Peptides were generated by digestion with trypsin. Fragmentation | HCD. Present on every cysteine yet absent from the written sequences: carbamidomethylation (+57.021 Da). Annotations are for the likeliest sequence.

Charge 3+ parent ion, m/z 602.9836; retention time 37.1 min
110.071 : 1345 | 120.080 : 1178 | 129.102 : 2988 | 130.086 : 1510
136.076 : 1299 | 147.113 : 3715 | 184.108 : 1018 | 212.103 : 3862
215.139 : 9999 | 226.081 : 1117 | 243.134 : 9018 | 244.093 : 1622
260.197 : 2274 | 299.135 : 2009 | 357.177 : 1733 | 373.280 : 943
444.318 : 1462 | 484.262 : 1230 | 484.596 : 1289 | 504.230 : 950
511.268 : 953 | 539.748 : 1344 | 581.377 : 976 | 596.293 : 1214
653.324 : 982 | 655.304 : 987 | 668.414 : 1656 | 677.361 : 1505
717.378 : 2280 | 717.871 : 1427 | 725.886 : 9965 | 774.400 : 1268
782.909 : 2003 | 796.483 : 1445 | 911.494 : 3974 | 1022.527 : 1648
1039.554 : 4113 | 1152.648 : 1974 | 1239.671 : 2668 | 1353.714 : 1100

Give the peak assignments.
215.14 is a2 | 725.89 is y13++ | 243.13 is b2 | 1039.55 is y9 | 911.49 is y8 | 212.10 is internal NP | 147.11 is y1 | 129.10 is y1-H2O | 1239.67 is y11 | 717.38 is y13-NH3++ | 260.20 is y2 | 299.14 is internal PNS | 782.91 is y14++ | 1152.65 is y10 | 357.18 is b3 | 668.41 is y6 | 1022.53 is y9-NH3 | 244.09 is internal EN | 130.09 is y1-NH3 | 677.36 is y12++ | 444.32 is y4 | 110.07 is H immonium | 484.60 is y13+++ isotope | 774.40 is y14-NH3++ | 484.26 is y13+++ | 226.08 is internal EN-H2O | 1353.71 is y12 | 184.11 is internal NP-CO | 655.30 is b6 | 581.38 is y5 | 373.28 is y3

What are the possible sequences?
IENPNSLQDQSHALLK (99%)